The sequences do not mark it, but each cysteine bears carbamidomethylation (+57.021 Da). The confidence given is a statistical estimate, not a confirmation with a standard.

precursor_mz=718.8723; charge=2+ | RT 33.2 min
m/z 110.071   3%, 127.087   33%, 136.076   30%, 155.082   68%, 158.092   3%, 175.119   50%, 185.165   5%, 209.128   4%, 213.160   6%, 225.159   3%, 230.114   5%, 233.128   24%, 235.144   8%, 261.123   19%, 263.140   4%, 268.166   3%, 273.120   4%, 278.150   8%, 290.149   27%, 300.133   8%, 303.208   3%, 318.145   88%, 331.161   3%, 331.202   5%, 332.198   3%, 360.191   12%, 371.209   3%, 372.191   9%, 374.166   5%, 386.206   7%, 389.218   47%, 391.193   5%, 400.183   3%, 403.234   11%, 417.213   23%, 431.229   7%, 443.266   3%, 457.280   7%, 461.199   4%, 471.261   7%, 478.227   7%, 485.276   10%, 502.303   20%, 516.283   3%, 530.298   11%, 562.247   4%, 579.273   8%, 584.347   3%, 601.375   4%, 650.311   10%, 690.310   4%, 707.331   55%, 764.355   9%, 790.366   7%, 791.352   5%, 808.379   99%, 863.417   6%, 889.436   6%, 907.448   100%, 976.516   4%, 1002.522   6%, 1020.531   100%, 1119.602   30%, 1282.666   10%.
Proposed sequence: GPYVLVTGATSTDR
P(correct): 99%
Modifications: none
Error: -0.5 ppm
Explained intensity: 88%
Cleavages seen: 12 of 13
Precursor neutral mass: 1435.730 Da
Residues whose order the peaks leave open: G1-P2
Ions assigned:
m/z 110.071   3% = ?, 127.087   33% = a2, 136.076   30% = imm(Y), 155.082   68% = b2, 158.092   3% = y1-17, 175.119   50% = y1, 185.165   5% = internal VL-28, 209.128   4% = ?, 213.160   6% = internal VL, 225.159   3% = ?, 230.114   5% = internal TGA, 233.128   24% = internal PY-28, 235.144   8% = internal YV-28, 261.123   19% = internal PY, 263.140   4% = internal YV, 268.166   3% = ?, 273.120   4% = y2-17, 278.150   8% = ?, 290.149   27% = y2, 300.133   8% = b3-18, 303.208   3% = ?, 318.145   88% = b3, 331.161   3% = internal TGAT, 331.202   5% = ?, 332.198   3% = ?, 360.191   12% = internal PYV, 371.209   3% = ?, 372.191   9% = ?, 374.166   5% = y3-17, 386.206   7% = ?, 389.218   47% = a4, 391.193   5% = y3, 400.183   3% = ?, 403.234   11% = ?, 417.213   23% = b4, 431.229   7% = ?, 443.266   3% = ?, 457.280   7% = ?, 461.199   4% = y4-17, 471.261   7% = ?, 478.227   7% = y4, 485.276   10% = ?, 502.303   20% = a5, 516.283   3% = ?, 530.298   11% = b5, 562.247   4% = y5-17, 579.273   8% = y5, 584.347   3% = ?, 601.375   4% = ?, 650.311   10% = y6, 690.310   4% = y7-17, 707.331   55% = y7, 764.355   9% = ?, 790.366   7% = y8-18, 791.352   5% = y8-17, 808.379   99% = y8, 863.417   6% = ?, 889.436   6% = y9-18, 907.448   100% = y9, 976.516   4% = ?, 1002.522   6% = y10-18, 1020.531   100% = y10, 1119.602   30% = y11, 1282.666   10% = y12.

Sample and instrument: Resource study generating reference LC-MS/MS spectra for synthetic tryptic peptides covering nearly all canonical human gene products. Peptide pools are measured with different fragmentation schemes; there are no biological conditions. Recorded for this sample: run type: standard. Dissociation method: HCD. No biological sample was used; the peptides were synthesised.